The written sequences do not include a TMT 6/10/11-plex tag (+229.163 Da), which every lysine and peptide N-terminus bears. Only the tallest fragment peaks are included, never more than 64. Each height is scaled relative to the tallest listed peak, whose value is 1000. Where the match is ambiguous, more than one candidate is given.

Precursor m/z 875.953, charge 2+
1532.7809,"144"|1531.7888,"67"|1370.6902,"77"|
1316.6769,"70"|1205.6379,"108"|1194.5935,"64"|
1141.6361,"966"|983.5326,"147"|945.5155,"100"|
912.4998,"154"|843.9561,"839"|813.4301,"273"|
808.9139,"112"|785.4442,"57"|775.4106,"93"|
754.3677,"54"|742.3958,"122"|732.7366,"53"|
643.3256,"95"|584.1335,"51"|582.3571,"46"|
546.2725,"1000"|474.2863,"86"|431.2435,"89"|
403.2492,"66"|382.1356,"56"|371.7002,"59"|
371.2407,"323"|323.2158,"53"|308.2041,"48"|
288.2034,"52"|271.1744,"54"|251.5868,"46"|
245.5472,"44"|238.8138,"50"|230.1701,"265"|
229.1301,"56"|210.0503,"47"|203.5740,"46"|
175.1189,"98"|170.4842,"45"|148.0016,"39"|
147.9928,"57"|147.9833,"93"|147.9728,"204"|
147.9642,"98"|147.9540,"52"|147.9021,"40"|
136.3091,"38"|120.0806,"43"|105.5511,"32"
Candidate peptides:
1. SNDPVAVAFADM(ox)LR, almost certain, 99%
Formula: C73[13C]4H124N19[15N]O24S
Theoretical neutral mass: 1749.8923 Da
Matched intensity: 71%
Backbone bonds with an ion: 10 of 13
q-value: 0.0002
Residues the ladder does not order: S1-N2, F9-D11
Matched peaks: 175.1189: y1, 288.2034: y2, 1205.6379: y11, 431.2435: b2, 546.2725: b3, 643.3256: b4, 742.3958: b5, 813.4301: b6, 912.4998: b7, 983.5326: b8, 1316.6769: b11, 271.1744: y2-NH3, 371.2407: y3-CH4SO, 775.4106: y7-CH4SO, 945.5155: y9-CH4SO, 1141.6361: y11-CH4SO, 403.2492: a2, 843.9561: precursor-CH4SO(2+), 120.0806: Imm-F, 230.1701: tag ion

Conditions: Sample: Canis lupus familiaris. Conditions of this sample: strain: MDCK-II. Enzymatic digestion was performed using trypsin. The measurements were made on Orbitrap Fusion Lumos.